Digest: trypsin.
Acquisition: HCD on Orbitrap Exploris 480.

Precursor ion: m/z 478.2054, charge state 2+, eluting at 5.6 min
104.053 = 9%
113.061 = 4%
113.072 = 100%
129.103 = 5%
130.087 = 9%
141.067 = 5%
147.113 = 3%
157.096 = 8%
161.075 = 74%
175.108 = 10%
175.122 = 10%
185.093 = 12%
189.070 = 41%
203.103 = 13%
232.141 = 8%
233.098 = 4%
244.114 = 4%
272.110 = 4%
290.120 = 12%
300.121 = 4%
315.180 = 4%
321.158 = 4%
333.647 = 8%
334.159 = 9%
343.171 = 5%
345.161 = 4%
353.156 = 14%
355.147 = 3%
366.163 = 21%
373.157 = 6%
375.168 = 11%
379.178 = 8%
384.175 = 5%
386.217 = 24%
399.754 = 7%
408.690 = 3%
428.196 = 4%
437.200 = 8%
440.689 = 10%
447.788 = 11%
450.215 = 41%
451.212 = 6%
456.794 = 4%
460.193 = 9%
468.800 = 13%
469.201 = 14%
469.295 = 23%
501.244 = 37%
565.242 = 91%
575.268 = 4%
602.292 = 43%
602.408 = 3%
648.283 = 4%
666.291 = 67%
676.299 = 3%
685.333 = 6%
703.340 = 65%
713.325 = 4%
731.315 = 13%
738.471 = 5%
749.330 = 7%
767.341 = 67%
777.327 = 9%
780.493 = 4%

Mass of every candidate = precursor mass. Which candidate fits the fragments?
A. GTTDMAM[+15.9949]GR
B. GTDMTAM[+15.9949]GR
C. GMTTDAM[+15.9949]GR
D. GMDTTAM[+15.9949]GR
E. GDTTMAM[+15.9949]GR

C, i.e. GMTTDAM[+15.9949]GR. Tally of matched b and y ions: 4 for A, 4 for B, 11 for C, 7 for D and 4 for E.

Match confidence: high, 99%
Ion assignments:
175.122	y1
232.141	y2
379.178	y3
450.215	y4
565.242	y5
666.291	y6
333.647	y6²⁺
767.341	y7
384.175	y7²⁺
189.070	b2
290.120	b3
315.180	y3-CH4SO
386.217	y4-CH4SO
501.244	y5-CH4SO
602.292	y6-CH4SO
648.283	y6-H2O
703.340	y7-CH4SO
749.330	y7-H2O
375.168	y7-H2O²⁺
440.689	y8-H2O²⁺
272.110	b3-H2O
373.157	b4-H2O
161.075	a2
469.201	parent-H2O²⁺
175.108	TT-CO internal
185.093	TT-H2O internal
203.103	TT internal
233.098	MT internal
104.053	imm M